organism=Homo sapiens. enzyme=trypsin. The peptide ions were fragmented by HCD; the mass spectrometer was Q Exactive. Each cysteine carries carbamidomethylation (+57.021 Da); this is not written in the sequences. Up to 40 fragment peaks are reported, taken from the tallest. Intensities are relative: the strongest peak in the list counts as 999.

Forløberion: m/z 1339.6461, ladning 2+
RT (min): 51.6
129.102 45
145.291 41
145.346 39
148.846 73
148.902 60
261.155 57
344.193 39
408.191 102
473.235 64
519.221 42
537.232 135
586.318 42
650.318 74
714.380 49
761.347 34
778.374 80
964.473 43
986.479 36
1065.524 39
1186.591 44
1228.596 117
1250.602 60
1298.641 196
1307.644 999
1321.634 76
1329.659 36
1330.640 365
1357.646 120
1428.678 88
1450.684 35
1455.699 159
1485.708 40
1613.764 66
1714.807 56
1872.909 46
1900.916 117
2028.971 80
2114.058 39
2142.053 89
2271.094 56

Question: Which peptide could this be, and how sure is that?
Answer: ELEEISERLEEAGGATSVQIEM[Oxidation]NK
Estimated confidence: confident

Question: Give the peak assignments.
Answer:
129.102  y1-18
261.155  y2
344.193  y3-64
408.191  y3
473.235  y4-64
519.221  y4-18
537.232  y4
586.318  y5-64
650.318  y5
714.380  y6-64
761.347  y6-17
778.374  y6
964.473  y8
986.479  b8
1065.524  y9
1228.596  b10
1250.602  y12
1307.644  parent-64(2+)
1321.634  y13
1329.659  a11
1330.640  parent-18(2+)
1357.646  b11
1428.678  b12
1450.684  y14
1485.708  b13
1613.764  b15
1714.807  b16
1872.909  a18
1900.916  b18
2028.971  b19
2114.058  a20
2142.053  b20
2271.094  b21

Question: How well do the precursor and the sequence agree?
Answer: Taking 1339.6449 as the calculated m/z, the error equals +0.9 ppm.